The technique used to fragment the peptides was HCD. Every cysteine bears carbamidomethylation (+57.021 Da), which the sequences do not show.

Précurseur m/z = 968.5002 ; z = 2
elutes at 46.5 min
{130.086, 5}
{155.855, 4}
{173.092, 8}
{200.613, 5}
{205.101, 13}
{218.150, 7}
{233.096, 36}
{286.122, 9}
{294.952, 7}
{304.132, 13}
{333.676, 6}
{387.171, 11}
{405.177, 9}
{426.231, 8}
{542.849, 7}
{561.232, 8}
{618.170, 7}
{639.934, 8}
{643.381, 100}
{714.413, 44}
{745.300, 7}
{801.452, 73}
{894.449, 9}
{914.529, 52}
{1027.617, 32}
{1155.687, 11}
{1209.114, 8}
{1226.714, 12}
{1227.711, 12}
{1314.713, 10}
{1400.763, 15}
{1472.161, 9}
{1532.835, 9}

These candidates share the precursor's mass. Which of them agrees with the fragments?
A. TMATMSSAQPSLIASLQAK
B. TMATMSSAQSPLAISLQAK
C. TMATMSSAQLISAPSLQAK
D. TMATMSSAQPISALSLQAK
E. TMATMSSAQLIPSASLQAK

Answer: C (TMATMSSAQLISAPSLQAK). Counting the matched b and y ions gives 8 for A, 8 for B, 12 for C, 8 for D and 10 for E.

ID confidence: very strong
Assigned peaks:
y2 218.150
y6 643.381
y7 714.413
y8 801.452
y9 914.529
y10 1027.617
y11 1155.687
y12 1226.714
y14 1400.763
b2 233.096
b3 304.132
b4 405.177
y1-NH3 130.086
b3-H2O 286.122
b4-H2O 387.171
a2 205.101
int. AT 173.092
y12 iso1 1227.711